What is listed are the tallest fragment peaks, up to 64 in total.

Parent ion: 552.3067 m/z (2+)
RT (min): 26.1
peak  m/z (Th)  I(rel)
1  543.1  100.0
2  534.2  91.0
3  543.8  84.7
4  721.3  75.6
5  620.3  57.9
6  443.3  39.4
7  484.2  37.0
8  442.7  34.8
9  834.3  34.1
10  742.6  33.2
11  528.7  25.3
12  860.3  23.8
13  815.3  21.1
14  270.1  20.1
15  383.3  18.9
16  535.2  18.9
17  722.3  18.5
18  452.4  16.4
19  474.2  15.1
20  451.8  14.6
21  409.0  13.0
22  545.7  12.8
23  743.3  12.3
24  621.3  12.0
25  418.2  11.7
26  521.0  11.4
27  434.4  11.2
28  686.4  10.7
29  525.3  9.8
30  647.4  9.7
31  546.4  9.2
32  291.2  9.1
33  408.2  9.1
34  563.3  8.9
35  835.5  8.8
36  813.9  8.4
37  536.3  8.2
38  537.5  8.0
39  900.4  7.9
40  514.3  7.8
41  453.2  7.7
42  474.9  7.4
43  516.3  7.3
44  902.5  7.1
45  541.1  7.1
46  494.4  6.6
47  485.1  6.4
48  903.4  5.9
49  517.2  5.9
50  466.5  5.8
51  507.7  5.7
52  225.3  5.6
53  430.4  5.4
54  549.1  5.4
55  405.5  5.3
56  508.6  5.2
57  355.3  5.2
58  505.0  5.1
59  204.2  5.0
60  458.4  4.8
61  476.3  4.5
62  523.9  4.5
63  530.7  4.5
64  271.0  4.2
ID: GVLITGSNASGK
Match confidence: 99%
Alternatives: n/a
Elemental formula: C46H82N14O17 | Error: +0.6 ppm | Source protein: MutS domain V (SAMN02745229_01046, A0A1M5WK65) | Location: 367-378 | Observed mass: 1102.599 Da | Order taken from the database: G11-K12
Identified fragments: {"p-H2O++": 543.1, "y8+": 721.3, "y7+": 620.3, "b5+": 484.2, "y9+": 834.3, "b8+": 742.6, "b3+": 270.1, "b4+": 383.3, "y8+ iso1": 722.3, "y10++": 474.2, "y7+ iso1": 621.3, "y3+": 291.2, "y6+": 563.3, "y9+ iso1": 835.5, "b10+": 900.4, "b6+": 541.1, "b5+ iso1": 485.1, "a4+": 355.3, "y2+": 204.2, "y5+": 476.3, "y11++": 523.9}

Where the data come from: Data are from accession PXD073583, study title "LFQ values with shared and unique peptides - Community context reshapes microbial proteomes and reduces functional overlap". Conditions of this sample: medium: YCFA medium. The enzyme used for digestion was trypsin. How were the ions fragmented? By CID. The fragment scans are low resolution (about ±0.5 m/z).